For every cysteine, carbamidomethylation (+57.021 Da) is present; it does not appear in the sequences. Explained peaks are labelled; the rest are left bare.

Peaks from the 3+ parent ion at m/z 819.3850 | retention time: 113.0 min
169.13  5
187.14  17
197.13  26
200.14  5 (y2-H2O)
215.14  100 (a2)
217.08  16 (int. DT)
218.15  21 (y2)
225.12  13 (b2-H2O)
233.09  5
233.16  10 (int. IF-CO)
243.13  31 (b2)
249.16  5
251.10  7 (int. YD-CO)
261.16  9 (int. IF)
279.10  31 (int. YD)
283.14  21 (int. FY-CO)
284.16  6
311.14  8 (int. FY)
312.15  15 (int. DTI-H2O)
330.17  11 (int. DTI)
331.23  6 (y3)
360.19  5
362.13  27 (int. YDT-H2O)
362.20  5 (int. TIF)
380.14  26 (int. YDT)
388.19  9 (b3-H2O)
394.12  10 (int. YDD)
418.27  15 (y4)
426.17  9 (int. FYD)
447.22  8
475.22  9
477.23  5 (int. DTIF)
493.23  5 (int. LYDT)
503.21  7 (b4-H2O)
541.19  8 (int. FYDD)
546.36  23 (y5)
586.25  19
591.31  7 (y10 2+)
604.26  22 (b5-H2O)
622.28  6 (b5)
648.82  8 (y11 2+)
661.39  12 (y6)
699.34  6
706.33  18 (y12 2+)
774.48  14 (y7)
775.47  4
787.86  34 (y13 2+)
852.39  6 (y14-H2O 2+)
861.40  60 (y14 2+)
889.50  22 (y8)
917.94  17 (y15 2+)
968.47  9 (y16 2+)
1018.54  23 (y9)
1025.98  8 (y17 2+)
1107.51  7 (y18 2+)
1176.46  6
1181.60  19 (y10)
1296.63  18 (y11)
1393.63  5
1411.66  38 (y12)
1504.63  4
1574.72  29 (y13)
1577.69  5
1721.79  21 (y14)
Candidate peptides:
* ELYDTIFYDDYEDLDKSIAK: near certain, 99%
Modifications: none | Formula: C112H162N22O40 | Monoisotopic mass: 2455.1319 Da | Mass error: +0.5 ppm | Intensity explained: 86% | Bond coverage: 17 of 19 | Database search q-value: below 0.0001 | Neutral mass: 2455.133 Da | Order not fixed by the main ion series: E1-L2, A19-K20

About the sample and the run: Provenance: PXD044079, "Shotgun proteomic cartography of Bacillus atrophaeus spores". Derived from Bacillus atrophaeus ATCC 9372. Recorded for this sample: strain: ATCC 9372; material: spores; extract: SDS-PAGE single band, trypsin digest. Digestion enzyme: trypsin. Spectra from Q Exactive HF.